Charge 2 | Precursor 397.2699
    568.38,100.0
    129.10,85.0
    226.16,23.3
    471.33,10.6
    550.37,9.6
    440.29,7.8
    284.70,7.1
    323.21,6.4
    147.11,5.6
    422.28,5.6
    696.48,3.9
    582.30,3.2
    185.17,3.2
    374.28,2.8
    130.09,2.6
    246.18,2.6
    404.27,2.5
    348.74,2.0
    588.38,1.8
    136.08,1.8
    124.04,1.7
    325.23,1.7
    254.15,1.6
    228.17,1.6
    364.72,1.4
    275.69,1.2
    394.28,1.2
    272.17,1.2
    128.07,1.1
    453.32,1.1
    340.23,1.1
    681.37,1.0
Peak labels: 568.38 [y5] | 129.10 [y1-H2O] | 226.16 [b2] | 471.33 [y4] | 284.70 [y5^2+] | 323.21 [b3] | 147.11 [y1] | 422.28 [internal PPKV] | 696.48 [y6] | 374.28 [y3] | 130.09 [y1-NH3] | 246.18 [y2] | 348.74 [y6^2+] | 325.23 [internal PKV] | 228.17 [y2-H2O] | 453.32 [y4-H2O] | 340.23 [y6-NH3^2+]
Best candidate: PKPPKVK
ID confidence: 0.99
PTMs: none | Elemental formula: C38H68N10O8 | Theoretical neutral mass: 792.5222 Da | Matched intensity: 87% | Precursor neutral mass: 792.525 Da | Specificity: one end was not made by the enzyme | Residues the ladder does not order: none

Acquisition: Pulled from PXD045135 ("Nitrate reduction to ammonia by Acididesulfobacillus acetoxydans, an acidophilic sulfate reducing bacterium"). Sample organism: Acididesulfobacillus acetoxydans. Acididesulfobacillus acetoxydans, an acidophilic sulfate reducer, was grown with nitrate or sulfate as electron acceptor to find enzymes of dissimilatory nitrate reduction to ammonium. Comparative proteomics of four biological replicates per condition was performed. Experimental condition: strain: DSM 29876; material: cells; medium: anoxic basal medium with glycerol and yeast extract; time: mid-exponential phase; treatment: sulfate as electron acceptor (20 mM sulfate). The digest was prepared with trypsin. The mass spectrometer used was Orbitrap Exploris 480, with HCD as the fragmentation method.